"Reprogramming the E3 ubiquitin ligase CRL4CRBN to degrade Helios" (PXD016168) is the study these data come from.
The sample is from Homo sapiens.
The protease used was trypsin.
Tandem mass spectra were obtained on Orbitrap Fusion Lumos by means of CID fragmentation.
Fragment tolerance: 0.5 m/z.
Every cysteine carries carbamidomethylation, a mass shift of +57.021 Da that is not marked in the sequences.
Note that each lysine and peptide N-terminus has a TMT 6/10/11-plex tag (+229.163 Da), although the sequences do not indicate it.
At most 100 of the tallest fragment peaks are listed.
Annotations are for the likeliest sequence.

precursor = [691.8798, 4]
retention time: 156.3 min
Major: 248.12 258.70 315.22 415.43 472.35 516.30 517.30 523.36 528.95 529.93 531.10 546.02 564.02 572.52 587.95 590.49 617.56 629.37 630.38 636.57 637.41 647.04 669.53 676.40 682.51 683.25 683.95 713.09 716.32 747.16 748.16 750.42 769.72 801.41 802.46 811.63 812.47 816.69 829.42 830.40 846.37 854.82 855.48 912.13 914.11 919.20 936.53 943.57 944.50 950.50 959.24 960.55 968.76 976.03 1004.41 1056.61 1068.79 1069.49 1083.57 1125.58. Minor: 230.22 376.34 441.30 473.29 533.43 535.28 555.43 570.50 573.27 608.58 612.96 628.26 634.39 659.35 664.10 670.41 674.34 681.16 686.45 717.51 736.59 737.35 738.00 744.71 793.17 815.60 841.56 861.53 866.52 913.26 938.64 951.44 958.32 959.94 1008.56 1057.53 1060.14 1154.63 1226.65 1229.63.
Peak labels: y1 +K 376.34 | y3 +GT[Dehydrated] 516.30 | y4 +I 629.37 | y6 +GE 815.60 | y8^2 +HL 533.43 | y9^2 +N 590.49 | y10^2 +L 647.04 | y11^2 +A 682.51 | y12^2 +E 747.16 | y13^2 +E 811.63 | y14^2 +S 854.82 | y14^3 570.50 | y16^2 +NI 968.76 | b4 659.35 | b5 +G 716.32 | b6 +I 829.42 | b8 +NI 1056.61 | b8^2 528.95 | b15^2 919.20 | b18^2 +LGE 1068.79 | y2-18 441.30 | y12-18^2 738.00 | a6 801.41 | b9-18 or b19^2 1125.58 | y3+i 517.30 | y4+i 630.38 | b5+i 717.51 | b6+i 830.40 | b8+i 1057.53
Ranked matches:
  AQTEGINISEEALNHLGEIGT[Dehydrated]K [high]
Mass error: +3.3 ppm
Share of listed intensity explained: 41%
Backbone bonds with an ion: 15 of 21
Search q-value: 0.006